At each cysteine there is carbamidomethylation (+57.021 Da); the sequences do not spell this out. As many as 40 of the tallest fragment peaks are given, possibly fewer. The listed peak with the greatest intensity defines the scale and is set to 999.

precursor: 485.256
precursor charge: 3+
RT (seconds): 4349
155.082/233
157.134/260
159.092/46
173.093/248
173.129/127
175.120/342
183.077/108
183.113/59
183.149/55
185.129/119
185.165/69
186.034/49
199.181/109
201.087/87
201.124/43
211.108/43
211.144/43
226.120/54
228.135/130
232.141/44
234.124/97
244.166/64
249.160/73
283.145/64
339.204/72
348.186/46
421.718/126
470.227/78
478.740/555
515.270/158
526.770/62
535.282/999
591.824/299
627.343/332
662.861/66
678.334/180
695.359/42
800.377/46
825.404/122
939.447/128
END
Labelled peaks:
* 175.120 = y_1
* 695.359 = y_5
* 348.186 = y_5++
* 421.718 = y_6++
* 478.740 = y_7++
* 535.282 = y_8++
* 591.824 = y_9++
* 627.343 = y_10++
* 662.861 = y_11++
* 201.087 = b_2
* 515.270 = y_4-NH3
* 678.334 = y_5-NH3
* 825.404 = y_6-NH3
* 939.447 = y_7-NH3
* 470.227 = y_7-NH3++
* 526.770 = y_8-NH3++
* 183.077 = b_2-H2O
* 173.093 = a_2
* 157.134 = internal AL-CO
* 185.129 = internal AL
* 228.135 = internal LN
Top candidate: EAALLNFYSNRR
Est. probability: 0.99
Mods: none
Monoisotopic mass: 1452.7474 Da
Cleavages seen: 8 of 11
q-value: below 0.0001
Source protein: GB1/RHD3-type G domain-containing protein (101737960, A0A8R2ANI8)
Species: Bombyx mori
Precursor neutral mass: 1452.746 Da

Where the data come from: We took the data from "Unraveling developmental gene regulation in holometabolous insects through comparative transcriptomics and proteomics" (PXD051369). Taxon: Bombyx mori. Digest: trypsin. Which instrument and fragmentation? Orbitrap Exploris 480 and HCD.